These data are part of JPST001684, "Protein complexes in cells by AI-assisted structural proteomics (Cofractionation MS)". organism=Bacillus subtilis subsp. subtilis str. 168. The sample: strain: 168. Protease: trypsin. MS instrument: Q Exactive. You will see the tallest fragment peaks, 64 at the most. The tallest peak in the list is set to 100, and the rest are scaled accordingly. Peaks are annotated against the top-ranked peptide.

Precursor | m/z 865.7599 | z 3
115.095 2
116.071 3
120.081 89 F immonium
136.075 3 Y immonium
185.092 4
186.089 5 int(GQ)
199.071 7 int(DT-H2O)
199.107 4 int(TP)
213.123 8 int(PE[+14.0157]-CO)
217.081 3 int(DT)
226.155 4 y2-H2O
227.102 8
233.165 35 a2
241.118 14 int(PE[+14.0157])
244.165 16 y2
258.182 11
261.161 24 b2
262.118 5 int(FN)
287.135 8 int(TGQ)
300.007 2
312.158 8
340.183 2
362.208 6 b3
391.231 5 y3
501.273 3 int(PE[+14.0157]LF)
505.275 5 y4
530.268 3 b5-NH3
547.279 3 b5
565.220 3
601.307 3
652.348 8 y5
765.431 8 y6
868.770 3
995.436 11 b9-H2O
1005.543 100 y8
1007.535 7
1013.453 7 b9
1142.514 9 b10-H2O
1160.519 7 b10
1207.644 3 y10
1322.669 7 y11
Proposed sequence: FLTGQYDTSFIDTTPE[+14.0157]LFNFPK
Probability: 0.90
Runners-up: none
Modifications: methylation on E16
Bond coverage: 13 of 21
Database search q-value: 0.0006
Taxon: Bacillus subtilis
Neutral mass: 2594.258 Da
Residues whose order the peaks leave open: F1-L2, G4-Q5, Y6-S9, P15-E16, P21-K22